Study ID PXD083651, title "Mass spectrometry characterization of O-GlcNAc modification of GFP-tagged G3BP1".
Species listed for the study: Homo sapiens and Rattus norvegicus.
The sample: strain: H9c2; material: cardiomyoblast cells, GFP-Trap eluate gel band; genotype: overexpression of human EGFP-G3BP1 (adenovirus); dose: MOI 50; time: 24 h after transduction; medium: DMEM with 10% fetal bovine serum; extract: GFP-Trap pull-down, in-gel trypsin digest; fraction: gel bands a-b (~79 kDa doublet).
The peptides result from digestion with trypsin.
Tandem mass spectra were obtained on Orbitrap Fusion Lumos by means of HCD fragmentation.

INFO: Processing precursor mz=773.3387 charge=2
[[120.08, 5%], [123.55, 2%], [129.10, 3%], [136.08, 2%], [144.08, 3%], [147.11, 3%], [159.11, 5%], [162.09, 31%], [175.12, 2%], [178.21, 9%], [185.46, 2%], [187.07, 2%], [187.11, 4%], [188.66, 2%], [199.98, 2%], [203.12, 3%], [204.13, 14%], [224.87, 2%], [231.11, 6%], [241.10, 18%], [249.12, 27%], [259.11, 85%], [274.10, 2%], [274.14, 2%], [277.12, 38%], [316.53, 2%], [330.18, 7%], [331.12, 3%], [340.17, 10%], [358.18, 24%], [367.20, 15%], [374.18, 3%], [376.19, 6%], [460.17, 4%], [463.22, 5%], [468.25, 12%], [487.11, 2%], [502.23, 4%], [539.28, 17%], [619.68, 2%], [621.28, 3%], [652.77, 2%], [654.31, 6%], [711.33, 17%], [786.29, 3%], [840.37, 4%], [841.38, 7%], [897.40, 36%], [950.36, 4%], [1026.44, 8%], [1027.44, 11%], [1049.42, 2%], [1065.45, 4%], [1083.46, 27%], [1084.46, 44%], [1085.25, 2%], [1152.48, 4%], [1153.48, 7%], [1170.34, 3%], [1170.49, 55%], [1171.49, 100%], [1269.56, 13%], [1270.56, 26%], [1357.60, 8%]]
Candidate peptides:
* (+42.01)-FSVSGEGEGDATYGK [80%]
* another sequence or form [20%]
Precursor neutral mass: 1544.663 Da
Fragment annotation: 120.08 imm. F, 129.10 y1-H2O, 136.08 imm. Y, 147.11 y1, 162.09 a1, 187.07 internal GE, 187.11 y2-NH3, 204.13 y2, 249.12 a2, 259.11 b2-H2O, 274.10 internal SGE, 274.14 internal SVS, 277.12 b2, 331.12 internal SGEG, 358.18 b3-H2O, 367.20 y3, 376.19 b3, 463.22 b4, 468.25 y4, 502.23 b5-H2O, 539.28 y5, 654.31 y6, 711.33 y7, 840.37 y8, 897.40 y9, 1026.44 y10, 1065.45 y11-H2O, 1083.46 y11, 1152.48 y12-H2O, 1170.49 y12, 1269.56 y13